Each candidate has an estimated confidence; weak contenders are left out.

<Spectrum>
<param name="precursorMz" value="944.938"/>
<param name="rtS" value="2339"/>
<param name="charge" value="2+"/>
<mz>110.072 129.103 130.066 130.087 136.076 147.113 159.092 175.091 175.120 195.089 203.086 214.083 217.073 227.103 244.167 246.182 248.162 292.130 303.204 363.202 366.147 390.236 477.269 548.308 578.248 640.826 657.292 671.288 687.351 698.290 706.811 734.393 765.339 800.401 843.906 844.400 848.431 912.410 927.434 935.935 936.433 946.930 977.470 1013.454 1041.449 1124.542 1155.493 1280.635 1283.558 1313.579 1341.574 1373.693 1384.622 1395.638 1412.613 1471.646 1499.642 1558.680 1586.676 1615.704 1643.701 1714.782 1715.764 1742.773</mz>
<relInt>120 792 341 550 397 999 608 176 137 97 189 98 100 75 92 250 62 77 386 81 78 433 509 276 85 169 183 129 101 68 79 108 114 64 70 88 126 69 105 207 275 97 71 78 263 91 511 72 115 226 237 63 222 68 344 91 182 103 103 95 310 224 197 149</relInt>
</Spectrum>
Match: MAYQDRFENWASSGVK
How sure: very strong
Bond coverage: 13 of 15
Observed mass: 1887.861 Da
Fragment assignments: 129.10 y1-H2O, 130.09 y1-NH3, 136.08 Y immonium, 147.11 y1, 159.09 W immonium, 175.09 a2, 203.09 b2, 246.18 y2, 292.13 internal-YQ, 303.20 y3, 366.15 b3, 390.24 y4, 477.27 y5, 548.31 y6, 578.25 b9++, 640.83 y11++, 671.29 b10++, 698.29 b11-NH3++, 706.81 b11++, 734.39 y7, 765.34 b6, 843.91 y14++, 844.40 y14++ 13C, 848.43 y8, 912.41 b7, 935.94 precursor-H2O++, 936.43 precursor-NH3++, 977.47 y9, 1013.45 a8, 1041.45 b8, 1124.54 y10, 1155.49 b9, 1280.64 y11, 1313.58 a10, 1341.57 b10, 1384.62 a11, 1412.61 b11, 1471.65 a12, 1499.64 b12, 1558.68 a13, 1586.68 b13, 1615.70 a14, 1643.70 b14, 1714.78 a15, 1742.77 b15

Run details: The peptides result from digestion with trypsin. Spectra were acquired by HCD fragmentation.